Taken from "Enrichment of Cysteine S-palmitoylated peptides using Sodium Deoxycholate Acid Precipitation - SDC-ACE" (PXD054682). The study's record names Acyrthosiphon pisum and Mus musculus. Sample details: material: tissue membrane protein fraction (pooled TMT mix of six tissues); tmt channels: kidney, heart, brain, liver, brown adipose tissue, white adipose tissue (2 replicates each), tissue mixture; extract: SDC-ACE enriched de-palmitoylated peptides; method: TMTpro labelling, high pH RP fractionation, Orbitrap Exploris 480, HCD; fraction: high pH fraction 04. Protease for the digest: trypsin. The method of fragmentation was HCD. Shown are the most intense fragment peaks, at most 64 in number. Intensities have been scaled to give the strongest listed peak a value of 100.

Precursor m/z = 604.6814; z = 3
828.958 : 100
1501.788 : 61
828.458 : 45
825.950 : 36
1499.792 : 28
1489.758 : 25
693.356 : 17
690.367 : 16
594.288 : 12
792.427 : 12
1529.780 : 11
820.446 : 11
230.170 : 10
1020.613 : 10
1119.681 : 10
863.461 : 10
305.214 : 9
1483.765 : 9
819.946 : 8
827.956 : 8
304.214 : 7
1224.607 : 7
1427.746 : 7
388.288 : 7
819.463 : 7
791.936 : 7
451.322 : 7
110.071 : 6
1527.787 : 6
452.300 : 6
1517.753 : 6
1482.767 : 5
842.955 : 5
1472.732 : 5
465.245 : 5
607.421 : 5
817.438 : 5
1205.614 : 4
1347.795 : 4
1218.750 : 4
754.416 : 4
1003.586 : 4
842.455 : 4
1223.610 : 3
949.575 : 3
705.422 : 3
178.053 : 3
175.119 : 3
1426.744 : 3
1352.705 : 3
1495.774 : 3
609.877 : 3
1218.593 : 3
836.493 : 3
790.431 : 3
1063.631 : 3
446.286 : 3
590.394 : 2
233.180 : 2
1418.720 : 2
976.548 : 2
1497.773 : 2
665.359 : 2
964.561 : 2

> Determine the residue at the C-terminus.
The residue is lysine (K).

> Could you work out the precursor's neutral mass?
Take the m/z, subtract 1.00728, multiply what remains by 3, and you get 1811.022 Da.

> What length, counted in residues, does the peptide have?
10 residues in total.

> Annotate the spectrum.
451.322 [y1+] | 607.421 [y2+] | 304.214 [y2++] | 836.493 [y4+] | 949.575 [y5+] | 1020.613 [y6+] | 1119.681 [y7+] | 1218.750 [y8+] | 609.877 [y8++] | 1347.795 [y9+] | 465.245 [b1+] | 594.288 [b2+] | 693.356 [b3+] | 792.427 [b4+] | 863.461 [b5+] | 976.548 [b6+] | 1205.614 [b8+] | 590.394 [y2-NH3+] | 705.422 [y3-NH3+] | 819.463 [y4-NH3+] | 1003.586 [y6-NH3+] | 665.359 [a3+] | 305.214 [tag ion]

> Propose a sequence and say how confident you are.
[TMTpro]-C[Carbamidomethyl]EVVALNDRK[TMTpro] 0.99

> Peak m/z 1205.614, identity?
You are looking at b8+ at m/z 1205.614, which corresponds to the first 8 residues (CEVVALND), charge 1+.

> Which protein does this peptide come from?
Junctional adhesion molecule C (Jam3, Q9D8B7, Mus musculus), residues 115 to 124.

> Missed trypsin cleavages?
1 skipped, after R9.